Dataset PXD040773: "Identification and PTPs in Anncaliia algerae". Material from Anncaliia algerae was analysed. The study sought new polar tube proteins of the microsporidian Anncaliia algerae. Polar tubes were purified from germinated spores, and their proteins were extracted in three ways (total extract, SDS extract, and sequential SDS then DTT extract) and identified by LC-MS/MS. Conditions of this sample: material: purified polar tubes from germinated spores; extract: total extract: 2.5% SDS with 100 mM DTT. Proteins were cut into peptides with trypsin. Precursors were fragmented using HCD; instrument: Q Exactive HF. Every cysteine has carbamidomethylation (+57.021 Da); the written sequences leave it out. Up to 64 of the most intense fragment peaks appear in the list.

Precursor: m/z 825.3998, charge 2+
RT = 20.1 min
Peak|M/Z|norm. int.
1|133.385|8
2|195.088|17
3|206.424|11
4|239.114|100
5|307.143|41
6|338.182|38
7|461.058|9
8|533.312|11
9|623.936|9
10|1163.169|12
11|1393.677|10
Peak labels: 307.143 y2 +CK, 533.312 y4 +LL, 239.114 b2 +TH, 338.182 b3 +V, 1393.677 y12-H2O
Interpretation: THVSNNEYTALLCK
Match confidence: 90%
Modified residues: only the fixed ones | Chemical formula: C70H112N20O24S | Calculated mass: 1648.7879 Da | Backbone bonds with an ion: 4 of 13 | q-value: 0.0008 | Protein: Glucose-6-phosphate isomerase (H312_01337, A0A059F2N0) | Position in protein: 68-81 | Observed mass: 1648.785 Da | Order taken from the database: T1-H2, S4-A10, C13-K14